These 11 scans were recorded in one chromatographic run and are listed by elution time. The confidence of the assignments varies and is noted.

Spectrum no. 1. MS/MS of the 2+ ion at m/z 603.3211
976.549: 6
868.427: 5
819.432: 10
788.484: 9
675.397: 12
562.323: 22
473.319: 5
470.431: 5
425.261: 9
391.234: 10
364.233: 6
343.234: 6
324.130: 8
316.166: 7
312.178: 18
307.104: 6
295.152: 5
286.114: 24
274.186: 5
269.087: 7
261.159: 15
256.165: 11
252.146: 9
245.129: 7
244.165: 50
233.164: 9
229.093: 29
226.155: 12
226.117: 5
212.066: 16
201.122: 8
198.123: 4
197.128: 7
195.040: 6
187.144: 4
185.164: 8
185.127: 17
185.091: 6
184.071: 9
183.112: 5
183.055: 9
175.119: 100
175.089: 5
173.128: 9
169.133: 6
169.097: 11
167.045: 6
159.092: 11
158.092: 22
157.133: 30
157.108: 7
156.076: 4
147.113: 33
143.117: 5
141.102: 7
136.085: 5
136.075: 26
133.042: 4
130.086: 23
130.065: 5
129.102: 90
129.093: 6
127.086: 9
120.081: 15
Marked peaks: 175.119: y1 | 312.178: y2 | 425.261: y3 | 562.323: y4 | 675.397: y5 | 788.484: y6 | 976.549: y8 | 229.093: b2 | 286.114: b3 | 157.108: y1-18 | 158.092: y1-17 | 295.152: y2-17 | 212.066: b2-17 | 269.087: b3-17 | 364.233: int. LLH
Candidates, best first:
  NNGMLLHIHR isolated at M+1 - firm
Bond coverage: 8 of 9; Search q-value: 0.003; Order taken from the database: none

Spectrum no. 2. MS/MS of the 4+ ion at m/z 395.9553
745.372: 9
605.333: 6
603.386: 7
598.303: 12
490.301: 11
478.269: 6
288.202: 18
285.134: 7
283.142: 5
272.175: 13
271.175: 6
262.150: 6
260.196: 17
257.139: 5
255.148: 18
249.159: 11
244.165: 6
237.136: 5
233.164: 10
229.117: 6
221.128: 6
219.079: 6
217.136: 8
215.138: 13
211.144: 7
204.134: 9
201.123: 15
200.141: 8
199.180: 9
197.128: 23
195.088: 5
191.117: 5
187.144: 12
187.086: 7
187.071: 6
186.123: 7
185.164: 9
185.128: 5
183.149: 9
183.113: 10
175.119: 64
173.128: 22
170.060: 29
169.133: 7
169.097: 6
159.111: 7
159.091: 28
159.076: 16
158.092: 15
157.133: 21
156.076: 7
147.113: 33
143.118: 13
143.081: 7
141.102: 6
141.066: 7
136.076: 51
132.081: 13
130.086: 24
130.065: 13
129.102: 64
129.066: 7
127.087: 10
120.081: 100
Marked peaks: 175.119: y1 | 598.303: y5 | 745.372: y6 | 158.092: y1-17 | 215.138: a2 | 120.081: imm. F
Candidates, best first:
  ELLDAGVHFGHQTR isolated at M+1 - speculative

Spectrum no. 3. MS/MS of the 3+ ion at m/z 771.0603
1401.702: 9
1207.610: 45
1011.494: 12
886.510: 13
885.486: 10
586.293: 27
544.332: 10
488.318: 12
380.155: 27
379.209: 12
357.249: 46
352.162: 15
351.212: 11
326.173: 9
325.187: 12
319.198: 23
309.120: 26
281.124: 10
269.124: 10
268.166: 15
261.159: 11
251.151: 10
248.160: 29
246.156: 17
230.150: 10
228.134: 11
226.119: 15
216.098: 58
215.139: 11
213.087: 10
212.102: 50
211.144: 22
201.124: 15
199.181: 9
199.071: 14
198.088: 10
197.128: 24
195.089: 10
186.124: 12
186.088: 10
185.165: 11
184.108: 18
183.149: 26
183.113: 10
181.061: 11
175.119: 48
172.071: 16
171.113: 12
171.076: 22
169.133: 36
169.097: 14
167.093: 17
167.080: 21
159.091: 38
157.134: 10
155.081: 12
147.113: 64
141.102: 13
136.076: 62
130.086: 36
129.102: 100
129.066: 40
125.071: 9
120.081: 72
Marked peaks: 147.113: y1 | 248.160: y2 | 319.198: y3 | 1011.494: y10 | 1207.610: y12 | 1401.702: y14 | 216.098: b2 | 129.102: y1-18 | 130.086: y1-17 | 230.150: y2-18 | 198.088: b2-18 | 199.071: b2-17 | 186.088: int. GGA | 269.124: int. PNG | 379.209: int. ALGH | 120.081: imm. F
Candidates, best first:
  TNPNGGAIALGHPVGC(cam)SGAFIATK isolated at M+1 - fair
  TNPN(deam)GGAIALGHPVGC(cam)SGAFIATK - speculative
The extra dalton could be deamidation or an isotope peak.

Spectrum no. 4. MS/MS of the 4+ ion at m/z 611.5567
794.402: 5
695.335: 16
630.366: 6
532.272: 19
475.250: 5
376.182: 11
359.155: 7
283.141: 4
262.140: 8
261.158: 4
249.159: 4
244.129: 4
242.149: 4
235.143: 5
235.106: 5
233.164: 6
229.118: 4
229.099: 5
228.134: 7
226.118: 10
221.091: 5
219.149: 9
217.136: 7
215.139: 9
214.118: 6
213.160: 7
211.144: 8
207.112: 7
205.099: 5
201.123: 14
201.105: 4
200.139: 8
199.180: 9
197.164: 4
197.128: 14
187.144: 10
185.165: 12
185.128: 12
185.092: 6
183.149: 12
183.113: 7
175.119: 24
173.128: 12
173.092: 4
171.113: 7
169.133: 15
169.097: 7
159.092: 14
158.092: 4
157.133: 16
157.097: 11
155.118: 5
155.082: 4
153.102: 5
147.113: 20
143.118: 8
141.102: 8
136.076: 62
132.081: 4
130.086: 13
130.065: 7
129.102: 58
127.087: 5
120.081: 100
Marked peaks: 147.113: y1 | 262.140: y2 | 376.182: y3 | 475.250: y4 | 532.272: y5 | 695.335: y6 | 794.402: y7 | 630.366: b6 | 129.102: y1-18 | 130.086: y1-17 | 244.129: y2-18 | 359.155: y3-17 | 211.144: b2-17 | 141.102: int. AP-28 | 157.097: int. GV | 169.097: int. AP | 185.092: int. PS | 185.165: int. VI-28 | 201.105: int. PM-28 | 213.160: int. VI | 214.118: int. VN | 221.091: int. YG | 229.099: int. PM | 120.081: imm. F | 136.076: imm. Y
Candidates, best first:
  KVIMSAPSKDDTPMFVYGVNDK isolated at M+1 - good
Bond coverage: 8 of 21; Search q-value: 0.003; Order taken from the database: K1-A6, P7-F15

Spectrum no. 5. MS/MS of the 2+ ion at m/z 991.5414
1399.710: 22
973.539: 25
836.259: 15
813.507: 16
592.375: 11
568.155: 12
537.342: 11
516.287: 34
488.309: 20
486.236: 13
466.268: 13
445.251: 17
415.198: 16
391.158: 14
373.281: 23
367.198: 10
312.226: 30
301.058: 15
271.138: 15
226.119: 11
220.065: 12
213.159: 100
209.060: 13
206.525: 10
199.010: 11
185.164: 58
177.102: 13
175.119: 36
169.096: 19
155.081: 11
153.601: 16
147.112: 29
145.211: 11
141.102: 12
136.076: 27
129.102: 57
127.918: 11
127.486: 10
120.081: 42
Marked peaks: 175.119: y1 | 445.251: y5 | 516.287: y6 | 1399.710: y14 | 213.159: b2 | 312.226: b3 | 185.164: a2 | 271.138: int. VGN
Candidates, best first:
  VLVVGNPC(cam)NTNALIAGAAAR isolated at M+1 - good
Bond coverage: 6 of 19; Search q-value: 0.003; Order taken from the database: V1-L2, V4-N6, P7-I14, G16-A19

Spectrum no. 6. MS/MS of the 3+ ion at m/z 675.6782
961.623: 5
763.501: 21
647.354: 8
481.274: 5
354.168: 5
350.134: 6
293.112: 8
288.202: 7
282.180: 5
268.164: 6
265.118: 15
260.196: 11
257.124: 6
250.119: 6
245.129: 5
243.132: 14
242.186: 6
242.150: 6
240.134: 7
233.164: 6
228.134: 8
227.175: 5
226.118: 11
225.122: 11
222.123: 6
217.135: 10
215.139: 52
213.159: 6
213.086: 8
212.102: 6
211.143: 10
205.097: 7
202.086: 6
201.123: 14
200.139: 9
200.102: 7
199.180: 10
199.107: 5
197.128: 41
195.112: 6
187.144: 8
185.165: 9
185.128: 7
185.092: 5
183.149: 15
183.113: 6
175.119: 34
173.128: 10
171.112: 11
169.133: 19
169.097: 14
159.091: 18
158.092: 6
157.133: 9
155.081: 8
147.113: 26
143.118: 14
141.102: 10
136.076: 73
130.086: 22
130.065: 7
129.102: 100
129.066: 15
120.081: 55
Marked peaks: 147.113: y1 | 260.196: y2 | 647.354: y6 | 243.132: b2 | 129.102: y1-18 | 130.086: y1-17 | 242.186: y2-18 | 225.122: b2-18 | 354.168: b3-18 | 215.139: a2 | 257.124: int. GAQ | 120.081: imm. F
Candidates, best first:
  EIELKDKFENMGAQMLK isolated at M+1 - good
Bond coverage: 4 of 16; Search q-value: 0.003; Order taken from the database: E1-I2, E3-M11, G12-M15

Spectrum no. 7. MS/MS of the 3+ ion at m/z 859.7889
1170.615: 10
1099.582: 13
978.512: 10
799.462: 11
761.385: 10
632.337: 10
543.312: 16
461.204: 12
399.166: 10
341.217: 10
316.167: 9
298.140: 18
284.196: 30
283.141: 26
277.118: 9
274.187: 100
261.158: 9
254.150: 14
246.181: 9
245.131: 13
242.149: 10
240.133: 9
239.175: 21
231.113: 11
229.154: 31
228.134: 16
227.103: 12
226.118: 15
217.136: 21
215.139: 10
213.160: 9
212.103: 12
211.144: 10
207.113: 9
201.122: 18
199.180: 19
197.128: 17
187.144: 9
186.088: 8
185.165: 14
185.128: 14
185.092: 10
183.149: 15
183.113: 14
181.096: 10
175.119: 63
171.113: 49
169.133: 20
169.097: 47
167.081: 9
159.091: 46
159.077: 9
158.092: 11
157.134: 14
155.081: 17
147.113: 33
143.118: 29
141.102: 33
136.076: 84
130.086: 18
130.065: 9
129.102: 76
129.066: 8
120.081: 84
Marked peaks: 175.119: y1 | 274.187: y2 | 632.337: y6 | 761.385: y7 | 171.113: b2 | 284.196: b3 | 158.092: y1-17 | 143.118: a2 | 341.217: int. LNL | 136.076: imm. Y
Candidates, best first:
  VAILGYGSQGHAHALNLLESGVDVR isolated at M+1 - tentative

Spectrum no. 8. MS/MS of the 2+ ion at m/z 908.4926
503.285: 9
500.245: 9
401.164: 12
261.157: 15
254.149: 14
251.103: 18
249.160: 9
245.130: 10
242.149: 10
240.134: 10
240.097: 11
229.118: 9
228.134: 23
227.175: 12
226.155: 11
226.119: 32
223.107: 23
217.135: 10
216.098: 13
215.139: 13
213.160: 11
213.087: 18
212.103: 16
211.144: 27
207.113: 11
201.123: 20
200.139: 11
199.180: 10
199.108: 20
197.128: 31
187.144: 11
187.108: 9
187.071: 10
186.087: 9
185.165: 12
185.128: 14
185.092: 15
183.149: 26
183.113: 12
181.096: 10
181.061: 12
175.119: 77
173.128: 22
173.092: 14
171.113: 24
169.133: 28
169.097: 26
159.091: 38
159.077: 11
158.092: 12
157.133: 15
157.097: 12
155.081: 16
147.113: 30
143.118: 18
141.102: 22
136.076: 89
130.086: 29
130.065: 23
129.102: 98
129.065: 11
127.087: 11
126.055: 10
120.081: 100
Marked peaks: 147.113: y1 | 261.157: y2 | 503.285: y4 | 197.128: b2 | 500.245: b5 | 129.102: y1-18 | 130.086: y1-17 | 169.133: a2
Candidates, best first:
  VPTSDVSVVDLTVELNK isolated at M+1 - tentative

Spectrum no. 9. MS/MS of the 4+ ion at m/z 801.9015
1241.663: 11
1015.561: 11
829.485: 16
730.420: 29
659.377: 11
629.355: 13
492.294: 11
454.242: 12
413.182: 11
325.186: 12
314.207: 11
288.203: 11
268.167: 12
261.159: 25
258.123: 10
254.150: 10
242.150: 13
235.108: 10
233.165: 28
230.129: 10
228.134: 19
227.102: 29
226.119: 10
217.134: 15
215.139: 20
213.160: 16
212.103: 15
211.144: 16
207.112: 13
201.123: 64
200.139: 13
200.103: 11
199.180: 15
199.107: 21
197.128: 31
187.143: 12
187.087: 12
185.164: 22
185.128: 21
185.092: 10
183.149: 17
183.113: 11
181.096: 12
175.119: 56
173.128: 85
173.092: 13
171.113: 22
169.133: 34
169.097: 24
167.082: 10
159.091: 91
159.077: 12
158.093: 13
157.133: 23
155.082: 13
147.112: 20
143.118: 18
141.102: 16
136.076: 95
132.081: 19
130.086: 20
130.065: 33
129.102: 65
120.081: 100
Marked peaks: 175.119: y1 | 492.294: y4 | 629.355: y5 | 201.123: b2 | 314.207: b3 | 158.093: y1-17 | 183.113: b2-18 | 173.128: a2 | 242.150: int. AIG | 454.242: int. PVWA | 120.081: imm. F | 136.076: imm. Y | 159.091: imm. W
Candidates, best first:
  TVIAYEPVWAIGTGVTASDDEAQQAHAFVR isolated at M+2 - tentative

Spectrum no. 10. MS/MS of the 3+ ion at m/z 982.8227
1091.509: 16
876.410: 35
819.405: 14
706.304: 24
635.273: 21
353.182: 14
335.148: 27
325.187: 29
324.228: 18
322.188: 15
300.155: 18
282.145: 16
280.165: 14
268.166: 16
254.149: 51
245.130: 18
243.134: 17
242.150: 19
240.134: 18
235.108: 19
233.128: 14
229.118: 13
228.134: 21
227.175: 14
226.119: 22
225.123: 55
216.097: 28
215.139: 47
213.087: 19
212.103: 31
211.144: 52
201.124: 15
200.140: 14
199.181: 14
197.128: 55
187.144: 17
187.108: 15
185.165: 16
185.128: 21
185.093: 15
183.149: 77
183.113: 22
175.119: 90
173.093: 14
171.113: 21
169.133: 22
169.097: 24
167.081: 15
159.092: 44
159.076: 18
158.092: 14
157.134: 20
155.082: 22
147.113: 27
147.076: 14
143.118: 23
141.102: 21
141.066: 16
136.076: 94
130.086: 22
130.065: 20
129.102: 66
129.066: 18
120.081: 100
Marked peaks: 175.119: y1 | 335.148: y2 | 635.273: y4 | 706.304: y5 | 819.405: y6 | 876.410: y7 | 1091.509: y9 | 243.134: b2 | 300.155: b3 | 158.092: y1-17 | 225.123: b2-18 | 282.145: b3-18 | 353.182: b4-18 | 215.139: a2 | 216.097: int. TGG | 226.119: int. GAP | 228.134: int. GGL | 242.150: int. LGA | 324.228: int. PII | 136.076: imm. Y | 159.092: imm. W
Candidates, best first:
  ELGAPIIMHDYLTGGLTANTGLANWC(cam)R isolated at M+2 - good
Bond coverage: 9 of 26; Order taken from the database: E1-L2, A4-A18, N19-T20, N24-W25

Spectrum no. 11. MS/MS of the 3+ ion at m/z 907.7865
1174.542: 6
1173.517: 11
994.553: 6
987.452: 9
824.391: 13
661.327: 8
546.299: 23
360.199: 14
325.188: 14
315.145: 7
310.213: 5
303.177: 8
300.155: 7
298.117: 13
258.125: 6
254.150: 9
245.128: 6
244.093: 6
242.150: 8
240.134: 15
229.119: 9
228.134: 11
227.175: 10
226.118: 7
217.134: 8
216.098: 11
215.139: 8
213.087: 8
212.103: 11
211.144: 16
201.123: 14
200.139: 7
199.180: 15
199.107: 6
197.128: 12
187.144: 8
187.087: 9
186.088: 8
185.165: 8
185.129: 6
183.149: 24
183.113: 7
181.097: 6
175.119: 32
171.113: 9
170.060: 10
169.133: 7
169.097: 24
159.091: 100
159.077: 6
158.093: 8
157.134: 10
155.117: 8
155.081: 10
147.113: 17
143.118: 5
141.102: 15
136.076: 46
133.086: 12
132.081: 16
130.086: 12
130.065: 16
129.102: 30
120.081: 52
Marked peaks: 175.119: y1 | 303.177: y3 | 360.199: y4 | 546.299: y6 | 661.327: y7 | 824.391: y8 | 987.452: y9 | 227.175: b2 | 994.553: b10 | 158.093: y1-17 | 199.180: a2 | 186.088: int. GGA | 240.134: int. PAA | 325.188: int. PIN | 136.076: imm. Y | 159.091: imm. W
Candidates, best first:
  LLGTVGEPINPAAWQWYYDSVGGAR isolated at M+1 - good
Bond coverage: 9 of 24; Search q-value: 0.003; Order taken from the database: G3-N10, P11-W16, S20-V21, G23-A24

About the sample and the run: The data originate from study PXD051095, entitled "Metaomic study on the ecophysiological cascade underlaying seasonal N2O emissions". Bead-beating in TEAB/NaDOC/B-PER, TCA precipitation, urea, DTT/IAA, trypsin digestion, HLB SPE; nanoLC C18 150-min gradient on Q Exactive Plus, DDA top10 HCD. Recorded for this sample: organism: wastewater treatment plant microbial community; extract: total protein, tryptic peptides. The protease used was trypsin. For these measurements the instrument was Q Exactive Plus and fragmentation was done by HCD.